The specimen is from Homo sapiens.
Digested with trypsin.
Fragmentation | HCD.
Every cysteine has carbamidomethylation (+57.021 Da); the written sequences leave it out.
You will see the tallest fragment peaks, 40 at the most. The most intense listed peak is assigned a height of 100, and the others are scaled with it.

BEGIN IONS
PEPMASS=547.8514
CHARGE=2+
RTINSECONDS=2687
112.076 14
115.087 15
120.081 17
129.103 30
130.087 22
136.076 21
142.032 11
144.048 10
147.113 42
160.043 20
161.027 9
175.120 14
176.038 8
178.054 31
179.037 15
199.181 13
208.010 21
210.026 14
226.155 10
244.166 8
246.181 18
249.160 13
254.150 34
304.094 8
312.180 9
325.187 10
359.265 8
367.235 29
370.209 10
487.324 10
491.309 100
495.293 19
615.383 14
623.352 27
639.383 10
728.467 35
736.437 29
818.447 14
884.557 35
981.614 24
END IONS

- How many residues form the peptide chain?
  Its length is 9 residues.

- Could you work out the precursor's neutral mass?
  1093.688 Da, calculated as (m/z − 1.00728) × 2.

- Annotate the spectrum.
  147.113 = y1+ +K, 246.181 = y2+ +V, 359.265 = y3+ +L, 487.324 = y4+ +Q, 244.166 = y4++, 615.383 = y5+ +Q, 728.467 = y6+ +I, 884.557 = y7+ +K[Formyl], 981.614 = y8+ +P, 491.309 = y8++, 367.235 = b3+ +IPK[Formyl], 736.437 = b6+ +IQQ, 129.103 = y1-H2O+, 130.087 = y1-NH3+, 226.155 = PK[Formyl]-CO internal, 254.150 = PK[Formyl] internal, 370.209 = IQQ internal, 495.293 = PK[Formyl]IQ internal, 623.352 = PK[Formyl]IQQ internal

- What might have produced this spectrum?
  {"IPK[Formyl]IQQLVK": 0.90}